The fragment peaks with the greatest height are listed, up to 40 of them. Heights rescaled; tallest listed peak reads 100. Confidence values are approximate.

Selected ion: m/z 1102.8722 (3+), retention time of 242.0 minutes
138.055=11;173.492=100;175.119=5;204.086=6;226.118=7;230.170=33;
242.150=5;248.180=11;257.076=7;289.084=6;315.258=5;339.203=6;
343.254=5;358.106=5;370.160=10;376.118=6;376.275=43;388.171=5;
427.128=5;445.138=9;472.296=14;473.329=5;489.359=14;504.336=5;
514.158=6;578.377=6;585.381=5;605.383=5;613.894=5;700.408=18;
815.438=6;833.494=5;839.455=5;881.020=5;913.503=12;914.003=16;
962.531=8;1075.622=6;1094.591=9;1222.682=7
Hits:
1. (ac)-MDSSSSSSAAGLGSVDPQLQHFIEVETQK(tmt): strong, 90%
Elemental formula: C137[13C]4H225N36[15N]O52S; Theoretical neutral mass: 3305.5925 Da; Observed mass: 3305.595 Da; Order not fixed by the main ion series: M1-D2, S4-D16, P17-H21, V25-E26
Fragment matches: 376.275 y1 | 504.336 y2 | 605.383 y3 | 833.494 y5 | 962.531 y6 | 1075.622 y7 | 1222.682 y8 | 913.503 y13^2 | 289.084 b2 | 376.118 b3 | 358.106 b3-H2O | 445.138 b4-H2O | 242.150 internal AGL | 339.203 internal PQL | 230.170 whole tag | 914.003 y13^2 iso1

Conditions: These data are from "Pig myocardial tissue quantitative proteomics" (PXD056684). The sample was obtained from Sus scrofa domesticus. Recorded for this sample: strain: Large White; material: myocardial tissue. Enzyme: trypsin. Run on Orbitrap Fusion, fragmented with HCD.